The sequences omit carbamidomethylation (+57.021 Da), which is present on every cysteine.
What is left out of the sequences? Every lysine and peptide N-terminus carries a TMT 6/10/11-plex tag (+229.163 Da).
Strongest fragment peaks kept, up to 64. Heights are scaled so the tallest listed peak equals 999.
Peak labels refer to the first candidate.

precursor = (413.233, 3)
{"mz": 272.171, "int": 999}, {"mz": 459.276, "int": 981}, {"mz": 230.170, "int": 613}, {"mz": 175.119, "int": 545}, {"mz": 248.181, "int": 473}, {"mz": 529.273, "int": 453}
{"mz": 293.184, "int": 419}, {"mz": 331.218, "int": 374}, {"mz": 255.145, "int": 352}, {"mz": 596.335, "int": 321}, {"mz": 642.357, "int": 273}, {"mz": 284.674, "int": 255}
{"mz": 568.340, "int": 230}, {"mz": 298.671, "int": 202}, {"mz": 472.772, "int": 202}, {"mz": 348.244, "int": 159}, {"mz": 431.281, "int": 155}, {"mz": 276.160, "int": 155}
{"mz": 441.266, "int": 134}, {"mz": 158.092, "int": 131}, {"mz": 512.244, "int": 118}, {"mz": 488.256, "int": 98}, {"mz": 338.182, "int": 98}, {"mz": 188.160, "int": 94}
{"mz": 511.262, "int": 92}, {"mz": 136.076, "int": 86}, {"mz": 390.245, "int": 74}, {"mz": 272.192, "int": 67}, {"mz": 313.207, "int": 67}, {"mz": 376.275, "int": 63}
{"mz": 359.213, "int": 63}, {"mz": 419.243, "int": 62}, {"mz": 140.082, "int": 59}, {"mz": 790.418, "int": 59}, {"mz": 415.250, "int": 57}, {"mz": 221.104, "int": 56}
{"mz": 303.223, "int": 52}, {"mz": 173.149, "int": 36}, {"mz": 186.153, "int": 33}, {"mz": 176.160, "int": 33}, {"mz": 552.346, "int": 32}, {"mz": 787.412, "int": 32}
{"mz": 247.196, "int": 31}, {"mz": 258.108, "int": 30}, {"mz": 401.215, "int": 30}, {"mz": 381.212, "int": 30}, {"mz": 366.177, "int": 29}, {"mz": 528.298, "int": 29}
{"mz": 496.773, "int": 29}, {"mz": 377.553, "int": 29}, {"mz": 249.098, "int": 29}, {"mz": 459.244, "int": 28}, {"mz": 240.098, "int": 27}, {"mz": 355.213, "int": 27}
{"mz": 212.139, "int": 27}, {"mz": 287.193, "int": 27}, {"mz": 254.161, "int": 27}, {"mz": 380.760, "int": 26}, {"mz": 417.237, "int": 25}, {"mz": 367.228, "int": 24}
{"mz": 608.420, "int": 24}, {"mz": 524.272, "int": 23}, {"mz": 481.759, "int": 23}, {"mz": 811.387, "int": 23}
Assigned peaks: 175.119 is y1; 272.171 is y2; 401.215 is y3; 529.273 is y4; 642.357 is y5; 331.218 is b1; 459.276 is b2; 596.335 is b3; 298.671 is b3++; 355.213 is b4++; 419.243 is b5++; 158.092 is y1-NH3; 254.161 is y2-H2O; 255.145 is y2-NH3; 511.262 is y4-H2O; 512.244 is y4-NH3; 441.266 is b2-H2O; 303.223 is a1; 431.281 is a2; 568.340 is a3; 258.108 is int. QQ[Deamidated]; 230.170 is intact tag
Best hit: TQHIQQ[Deamidated]PR
Probability correct: 99%
Next best: none
Mods: deamidation on Q6 | Calculated mass: 1236.6778 Da | Backbone bonds with an ion: 7 of 7 | Protein's organism: Homo sapiens | Measured neutral mass: 1236.677 Da | Order not fixed by the main ion series: none

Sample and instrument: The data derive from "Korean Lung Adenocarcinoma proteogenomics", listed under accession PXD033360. The analysed material came from Homo sapiens. Sample details: material: lung tissue; clinical group: never-smoker lung adenocarcinoma without EGFR or ALK alteration; extract: tryptic peptides, high-pH reversed-phase fraction, global proteome; fraction: 23. Proteins were proteolysed with trypsin. For these measurements the instrument was Q Exactive and fragmentation was done by HCD.